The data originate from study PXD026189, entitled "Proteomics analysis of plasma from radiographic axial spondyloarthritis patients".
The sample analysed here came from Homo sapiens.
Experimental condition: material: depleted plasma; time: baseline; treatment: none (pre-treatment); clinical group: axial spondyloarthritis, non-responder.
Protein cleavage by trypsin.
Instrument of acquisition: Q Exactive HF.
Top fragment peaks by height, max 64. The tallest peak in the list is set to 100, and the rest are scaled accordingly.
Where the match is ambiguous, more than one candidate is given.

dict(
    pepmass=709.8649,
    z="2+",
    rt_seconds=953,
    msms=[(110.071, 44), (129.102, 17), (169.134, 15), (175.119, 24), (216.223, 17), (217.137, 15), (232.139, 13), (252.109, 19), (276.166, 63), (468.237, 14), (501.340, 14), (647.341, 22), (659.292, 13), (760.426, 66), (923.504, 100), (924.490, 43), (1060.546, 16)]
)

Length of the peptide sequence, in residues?
The peptide is 11 residues long.

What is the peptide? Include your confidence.
#1 LMNHYINKETR, 99%

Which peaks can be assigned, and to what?
110.071	immonium H
175.119	y1
217.137	a2
252.109	int(NH)
276.166	y2
647.341	y5
659.292	b5
760.426	y6
923.504	y7
1060.546	y8

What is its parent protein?
Protein Z-dependent protease inhibitor (SERPINA10, Q9UK55), residues 204 to 214.